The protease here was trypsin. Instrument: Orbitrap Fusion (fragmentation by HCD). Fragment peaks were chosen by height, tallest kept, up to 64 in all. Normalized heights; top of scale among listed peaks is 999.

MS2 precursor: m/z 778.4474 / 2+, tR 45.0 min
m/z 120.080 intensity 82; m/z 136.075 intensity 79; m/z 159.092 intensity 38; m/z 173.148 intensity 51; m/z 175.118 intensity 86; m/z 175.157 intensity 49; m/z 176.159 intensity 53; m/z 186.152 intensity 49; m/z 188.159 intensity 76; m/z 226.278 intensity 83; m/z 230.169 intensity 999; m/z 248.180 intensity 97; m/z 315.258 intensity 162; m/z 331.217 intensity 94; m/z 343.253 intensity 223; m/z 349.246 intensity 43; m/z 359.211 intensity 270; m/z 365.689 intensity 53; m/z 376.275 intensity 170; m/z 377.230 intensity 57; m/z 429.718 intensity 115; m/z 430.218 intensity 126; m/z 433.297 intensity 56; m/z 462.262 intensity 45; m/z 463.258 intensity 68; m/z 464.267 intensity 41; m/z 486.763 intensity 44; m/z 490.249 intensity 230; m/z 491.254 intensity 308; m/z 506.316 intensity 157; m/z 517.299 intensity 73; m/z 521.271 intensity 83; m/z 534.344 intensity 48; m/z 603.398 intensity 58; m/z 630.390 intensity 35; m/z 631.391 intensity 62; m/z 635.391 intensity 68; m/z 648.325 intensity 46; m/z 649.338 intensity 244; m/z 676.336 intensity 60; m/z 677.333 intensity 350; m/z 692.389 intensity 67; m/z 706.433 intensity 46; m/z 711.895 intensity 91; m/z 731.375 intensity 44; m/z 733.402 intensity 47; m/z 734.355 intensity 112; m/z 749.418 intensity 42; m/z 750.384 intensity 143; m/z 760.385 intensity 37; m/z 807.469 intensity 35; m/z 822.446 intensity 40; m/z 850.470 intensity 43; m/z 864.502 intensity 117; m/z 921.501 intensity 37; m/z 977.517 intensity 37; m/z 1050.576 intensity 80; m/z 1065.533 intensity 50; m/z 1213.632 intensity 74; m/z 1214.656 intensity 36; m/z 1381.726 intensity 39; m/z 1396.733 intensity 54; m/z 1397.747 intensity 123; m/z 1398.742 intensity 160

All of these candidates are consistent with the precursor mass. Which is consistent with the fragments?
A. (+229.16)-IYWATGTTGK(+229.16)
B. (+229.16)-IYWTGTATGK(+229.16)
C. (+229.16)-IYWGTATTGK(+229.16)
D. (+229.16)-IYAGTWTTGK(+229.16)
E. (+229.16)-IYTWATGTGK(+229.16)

(+229.16)-IYWGTATTGK(+229.16) (C).

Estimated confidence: 0.99
Ion assignments: 376.275 -> y1 +K(+229.16), 433.297 -> y2 +G, 534.344 -> y3 +T, 635.391 -> y4 +T, 706.433 -> y5 +A, 807.469 -> y6 +T, 864.502 -> y7 +G, 1050.576 -> y8 +W, 1213.632 -> y9 +Y, 343.253 -> b1 +(+229.16)-I, 506.316 -> b2 +Y, 692.389 -> b3 +W, 749.418 -> b4 +G, 850.470 -> b5 +T, 921.501 -> b6 +A, 315.258 -> a1, 136.075 -> imm. Y, 159.092 -> imm. W, 230.169 -> cleaved tag